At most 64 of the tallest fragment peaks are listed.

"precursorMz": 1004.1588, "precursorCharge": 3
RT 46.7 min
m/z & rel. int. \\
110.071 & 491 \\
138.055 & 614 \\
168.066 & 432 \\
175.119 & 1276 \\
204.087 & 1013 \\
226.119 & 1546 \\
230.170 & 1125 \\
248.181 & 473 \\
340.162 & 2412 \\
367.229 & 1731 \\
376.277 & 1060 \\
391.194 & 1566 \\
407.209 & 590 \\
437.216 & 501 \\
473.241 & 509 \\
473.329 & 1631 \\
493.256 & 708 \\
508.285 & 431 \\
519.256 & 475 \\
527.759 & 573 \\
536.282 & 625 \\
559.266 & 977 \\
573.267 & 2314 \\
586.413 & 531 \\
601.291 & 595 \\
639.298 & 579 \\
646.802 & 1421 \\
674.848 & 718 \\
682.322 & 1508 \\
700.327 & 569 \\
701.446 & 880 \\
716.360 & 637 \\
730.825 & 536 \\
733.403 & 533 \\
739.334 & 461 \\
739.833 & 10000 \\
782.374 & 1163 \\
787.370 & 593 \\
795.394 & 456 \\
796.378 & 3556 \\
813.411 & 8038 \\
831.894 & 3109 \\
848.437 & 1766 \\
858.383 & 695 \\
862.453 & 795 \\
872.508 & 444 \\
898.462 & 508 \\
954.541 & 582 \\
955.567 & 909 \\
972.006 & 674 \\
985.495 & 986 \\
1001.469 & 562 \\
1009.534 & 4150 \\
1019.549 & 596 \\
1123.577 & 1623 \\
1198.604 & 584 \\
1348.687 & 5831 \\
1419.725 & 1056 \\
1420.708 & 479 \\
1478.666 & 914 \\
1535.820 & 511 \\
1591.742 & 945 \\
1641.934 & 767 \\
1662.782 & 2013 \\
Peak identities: imm. H = 110.07; y1 = 175.12; int(PQ) = 226.12; whole tag = 230.17; int(PQN) = 340.16; y3 = 391.19; y7^2 = 407.21; int(PQNP) = 437.22; b6^2 = 493.26; int(PQNPV) = 536.28; b7^2 = 573.27; y5-H2O = 601.29; int(PPLDTD) = 639.30; b8^2 = 646.80; y12^2 = 674.85; b9^2 = 682.32; y6 = 716.36; b10-H2O^2 = 730.83; b4 = 733.40; b10^2 = 739.83; b11-H2O^2 = 787.37; y7-H2O = 795.39; b11^2 = 796.38; y7 = 813.41; b12^2 = 831.89; b5 = 848.44; b6 = 985.50; b15^2 = 1001.47; y9 = 1009.53; y10 = 1123.58; y12 = 1348.69; y13 = 1419.73; b10 = 1478.67; b11 = 1591.74; b12 = 1662.78
Putative peptide: [+229.1629]-FQVEDHC[+57.0215]FADLAPQNPVPPLDTDR (99%)
Mods: a TMT 6/10/11-plex tag on the N-terminus and carbamidomethylation on C7
Elemental formula: C130[13C]4H201N34[15N]O42S
Theoretical neutral mass: 3009.4494 Da
Precursor mass error: +1.7 ppm
Bonds covered: 15 of 23
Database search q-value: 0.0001
Protein: DNA polymerase delta subunit 2 (Pold2, Q6AXY4)
Taxon: Rattus norvegicus
Neutral mass: 3009.455 Da

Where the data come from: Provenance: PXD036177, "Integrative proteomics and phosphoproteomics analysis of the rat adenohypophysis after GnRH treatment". The sample originates from Rattus norvegicus. Sample details: material: adenohypophysis; multiplexed conditions: negative control and GnRH (gonadorelin) treated. Proteins were digested with trypsin. Tandem mass spectra were obtained on Q Exactive HF by means of HCD fragmentation.